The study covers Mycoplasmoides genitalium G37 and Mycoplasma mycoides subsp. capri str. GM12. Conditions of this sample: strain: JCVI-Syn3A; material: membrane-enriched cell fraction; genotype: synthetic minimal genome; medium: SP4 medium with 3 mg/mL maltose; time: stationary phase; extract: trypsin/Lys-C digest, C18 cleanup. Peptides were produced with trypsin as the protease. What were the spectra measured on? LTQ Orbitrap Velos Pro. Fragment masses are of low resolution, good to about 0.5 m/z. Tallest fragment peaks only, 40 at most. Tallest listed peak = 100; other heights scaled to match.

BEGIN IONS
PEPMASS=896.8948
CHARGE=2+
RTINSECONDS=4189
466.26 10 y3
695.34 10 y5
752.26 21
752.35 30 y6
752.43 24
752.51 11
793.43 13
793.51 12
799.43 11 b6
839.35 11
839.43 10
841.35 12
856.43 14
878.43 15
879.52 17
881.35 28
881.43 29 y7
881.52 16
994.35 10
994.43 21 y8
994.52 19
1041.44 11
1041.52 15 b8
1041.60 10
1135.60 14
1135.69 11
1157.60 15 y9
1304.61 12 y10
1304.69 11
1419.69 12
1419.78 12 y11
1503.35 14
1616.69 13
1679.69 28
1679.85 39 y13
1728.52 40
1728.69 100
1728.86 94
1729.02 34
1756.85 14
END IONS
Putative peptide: LPYDM[Oxidation]YLEGNDQYR
Confidence: 0.99
Elemental formula: C79H113N19O27S | Theoretical neutral mass: 1791.7774 Da | Intensity explained: 24% | Bonds covered: 9 of 13 | From protein: Isoleucine--tRNA ligase (ileS, Q6MT28) | Position in protein: 547-560 | Neutral mass: 1791.775 Da | Order not fixed by the main ion series: P2-Y3, N10-D11, Q12-R14